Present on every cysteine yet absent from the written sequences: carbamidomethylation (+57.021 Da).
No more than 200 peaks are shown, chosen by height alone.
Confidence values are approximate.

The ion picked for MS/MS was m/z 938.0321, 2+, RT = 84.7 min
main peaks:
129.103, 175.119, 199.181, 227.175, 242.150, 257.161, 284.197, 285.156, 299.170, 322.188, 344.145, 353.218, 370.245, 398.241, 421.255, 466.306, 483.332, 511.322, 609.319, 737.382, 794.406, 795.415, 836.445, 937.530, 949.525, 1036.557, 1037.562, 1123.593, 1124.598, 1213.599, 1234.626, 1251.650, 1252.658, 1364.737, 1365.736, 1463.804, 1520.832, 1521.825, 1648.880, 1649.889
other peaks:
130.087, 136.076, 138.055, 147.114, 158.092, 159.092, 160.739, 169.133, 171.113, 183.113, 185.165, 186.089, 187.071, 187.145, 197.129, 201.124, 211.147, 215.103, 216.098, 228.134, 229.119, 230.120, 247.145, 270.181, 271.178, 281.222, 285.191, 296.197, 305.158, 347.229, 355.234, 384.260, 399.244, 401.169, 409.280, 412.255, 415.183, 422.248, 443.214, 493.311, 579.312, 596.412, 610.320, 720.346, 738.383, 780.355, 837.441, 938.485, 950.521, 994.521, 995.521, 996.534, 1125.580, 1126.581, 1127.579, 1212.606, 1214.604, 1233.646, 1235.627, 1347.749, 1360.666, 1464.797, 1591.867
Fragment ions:
| m/z | ion |
|---|---|
| 158.092 | y1-NH3 |
| 171.113 | internal-LG |
| 175.119 | y1 |
| 183.113 | internal-SL-H2O |
| 186.089 | internal-QG |
| 199.181 | a2 |
| 201.124 | internal-SL |
| 216.098 | internal-QS |
| 227.175 | b2 |
| 228.134 | internal-VQ |
| 242.150 | internal-LQ |
| 247.145 | internal-VF |
| 270.181 | internal-GVL |
| 284.197 | b3 |
| 285.156 | internal-VQG |
| 299.170 | internal-LGAG |
| 305.158 | y2-NH3 |
| 322.188 | y2 |
| 355.234 | b4 |
| 384.260 | a5 |
| 398.241 | internal-GVLQ |
| 399.244 | internal-GVLQ isotope |
| 412.255 | b5 |
| 421.255 | y3 |
| 483.332 | a6 |
| 493.311 | b6-H2O |
| 511.322 | b6 |
| 609.319 | y5 |
| 610.320 | y5 isotope |
| 720.346 | y6-NH3 |
| 737.382 | y6 |
| 738.383 | y6 isotope |
| 836.445 | y7 |
| 837.441 | y7 isotope |
| 949.525 | y8 |
| 950.521 | y8 isotope |
| 1036.557 | y9 |
| 1037.562 | y9 isotope |
| 1123.593 | y10 |
| 1124.598 | y10 isotope |
| 1233.646 | y11-H2O |
| 1234.626 | y11-NH3 |
| 1235.627 | y11-NH3 isotope |
| 1251.650 | y11 |
| 1252.658 | y11 isotope |
| 1364.737 | y12 |
| 1365.736 | y12 isotope |
| 1463.804 | y13 |
| 1464.797 | y13 isotope |
| 1520.832 | y14 |
| 1521.825 | y14 isotope |
| 1591.867 | y15 |
| 1648.880 | y16 |
| 1649.889 | y16 isotope |
Likeliest peptide: ILGAGVLQSSLVQGMVFR
Reliability: 99%
Chemical formula: C84H143N23O23S; Precursor error: +2.6 ppm; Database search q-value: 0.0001; Source protein: T-complex protein 1 subunit theta (DPMN_046421, A0A9D4I0I3); Protein positions: 153-170; Organism: Dreissena polymorpha; Measured neutral mass: 1874.050 Da; Stretches of unproven order: G14-M15
Likely interfering peptide: VDLDAFSMSISQTMSIK (2+, m/z 936.96): y1 147.114, b2 215.103, y3 347.229, b4 443.214, y7 794.406, y9 994.521

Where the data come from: The sample originates from Dreissena polymorpha. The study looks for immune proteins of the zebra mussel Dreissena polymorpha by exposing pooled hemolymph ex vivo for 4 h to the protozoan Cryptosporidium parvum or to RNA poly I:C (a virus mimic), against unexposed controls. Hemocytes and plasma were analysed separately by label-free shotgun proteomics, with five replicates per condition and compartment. The digestion used trypsin. Instrument = Q Exactive HF.